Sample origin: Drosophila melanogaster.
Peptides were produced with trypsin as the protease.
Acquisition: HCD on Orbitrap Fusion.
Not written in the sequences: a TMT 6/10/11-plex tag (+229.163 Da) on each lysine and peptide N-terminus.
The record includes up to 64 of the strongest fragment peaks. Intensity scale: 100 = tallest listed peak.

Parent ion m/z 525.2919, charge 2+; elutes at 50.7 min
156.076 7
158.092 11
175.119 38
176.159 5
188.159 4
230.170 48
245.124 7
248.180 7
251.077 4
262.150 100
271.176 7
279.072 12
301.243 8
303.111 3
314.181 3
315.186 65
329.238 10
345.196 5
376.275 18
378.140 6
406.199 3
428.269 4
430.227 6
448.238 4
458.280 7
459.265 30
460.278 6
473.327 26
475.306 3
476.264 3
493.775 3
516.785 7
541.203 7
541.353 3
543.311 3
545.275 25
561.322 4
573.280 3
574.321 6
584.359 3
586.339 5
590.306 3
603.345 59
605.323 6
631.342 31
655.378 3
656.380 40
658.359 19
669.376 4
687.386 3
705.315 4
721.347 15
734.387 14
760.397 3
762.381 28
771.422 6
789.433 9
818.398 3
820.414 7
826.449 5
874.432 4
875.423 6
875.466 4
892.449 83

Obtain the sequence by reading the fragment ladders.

Neutral mass 1048.569 Da (precursor m/z 525.2919, 2+).

y series, reading in from the C-terminus, initial value water plus a proton (19.018):
y1 175.119: +156.101 = R
y 476.264: +301.145 = a stretch that the mass alone does not identify
y 590.306: +114.042 = N
y 721.347: +131.041 = M
Step from the last y ion to MH+: 328.23 = V with the terminal +229.16

The b ladder begins at 1.007 (a proton) and is read from the N-terminus:
b1 329.238: +328.231 = V with the terminal +229.16
b2 460.278: +131.040 = M
b3 574.321: +114.043 = N
b4 631.342: +57.021 = G
b5 762.381: +131.039 = M
b6 875.466: +113.085 = L/I
Spacing between the final b ion and MH+ minus water: 156.10 = R

The spectrum matches VMNGMLR, whose calculated mass is 1048.572 Da. Note that the steps do not separate L from I.

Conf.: 99%
Interpreted peaks: 175.119 -> y1, 476.264 -> y4, 590.306 -> y5, 721.347 -> y6, 329.238 -> b1, 460.278 -> b2, 574.321 -> b3, 631.342 -> b4, 762.381 -> b5, 875.466 -> b6, 158.092 -> y1-NH3, 271.176 -> y2-NH3, 573.280 -> y5-NH3, 301.243 -> a1, 603.345 -> a4, 734.387 -> a5, 303.111 -> int. MNG, 230.170 -> whole tag